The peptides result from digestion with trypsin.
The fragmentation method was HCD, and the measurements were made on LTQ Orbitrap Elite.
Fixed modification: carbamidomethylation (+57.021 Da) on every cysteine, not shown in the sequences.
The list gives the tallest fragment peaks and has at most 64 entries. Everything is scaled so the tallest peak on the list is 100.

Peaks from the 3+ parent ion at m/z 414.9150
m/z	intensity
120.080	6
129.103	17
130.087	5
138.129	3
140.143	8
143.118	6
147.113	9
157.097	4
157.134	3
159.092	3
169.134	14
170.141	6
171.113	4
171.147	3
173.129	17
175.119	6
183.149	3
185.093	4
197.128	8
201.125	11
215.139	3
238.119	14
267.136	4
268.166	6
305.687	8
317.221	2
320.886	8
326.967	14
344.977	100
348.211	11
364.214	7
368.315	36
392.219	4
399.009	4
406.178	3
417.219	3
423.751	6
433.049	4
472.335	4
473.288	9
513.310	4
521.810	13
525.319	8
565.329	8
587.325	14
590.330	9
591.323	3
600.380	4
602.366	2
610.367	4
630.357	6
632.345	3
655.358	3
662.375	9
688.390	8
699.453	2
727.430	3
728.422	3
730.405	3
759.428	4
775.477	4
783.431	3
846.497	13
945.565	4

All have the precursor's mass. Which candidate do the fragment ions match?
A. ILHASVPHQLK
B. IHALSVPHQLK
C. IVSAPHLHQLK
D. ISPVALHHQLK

D, i.e. ISPVALHHQLK. b and y ions with a match: 3 for A, 3 for B, 3 for C and 10 for D.

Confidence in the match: 0.99
Marked peaks: 129.103 is y1-H2O, 130.087 is y1-NH3, 147.113 is y1, 173.129 is a2, 201.125 is b2, 268.166 is internal-PVA, 348.211 is y9 3+, 423.751 is y7 2+, 473.288 is y8 2+, 521.810 is y9 2+, 525.319 is y4, 565.329 is y10 2+, 662.375 is y5, 846.497 is y7, 945.565 is y8